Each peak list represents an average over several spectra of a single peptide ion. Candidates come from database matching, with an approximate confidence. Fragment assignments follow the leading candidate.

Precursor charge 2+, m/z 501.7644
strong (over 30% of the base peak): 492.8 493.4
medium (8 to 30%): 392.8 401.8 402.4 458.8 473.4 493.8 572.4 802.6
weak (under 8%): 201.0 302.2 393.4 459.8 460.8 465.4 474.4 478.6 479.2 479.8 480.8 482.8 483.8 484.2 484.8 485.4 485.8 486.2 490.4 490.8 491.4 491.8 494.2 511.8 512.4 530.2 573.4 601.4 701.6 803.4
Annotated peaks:
* 402.4 = y3
* 473.4 = y4
* 572.4 = y5
* 802.6 = y7
* 401.8 = y7^2
* 201.0 = b2
* 302.2 = b3
* 530.2 = b5
* 601.4 = b6
* 392.8 = y7-H2O^2
* 512.4 = b5-H2O
* 492.8 = prec-H2O^2
* 474.4 = y4 isotope
* 803.4 = y7 isotope
Peptide matches:
  AETEVANLR | secure
Modified residues: none; Theoretical neutral mass: 1001.5142 Da; Cleavages seen: 5 of 8; Order taken from the database: A1-E2, N7-R9

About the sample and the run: Taxon: Danio rerio. Fragment ions were generated by CID. Fragments were measured at unit resolution, so match them within 0.5 m/z.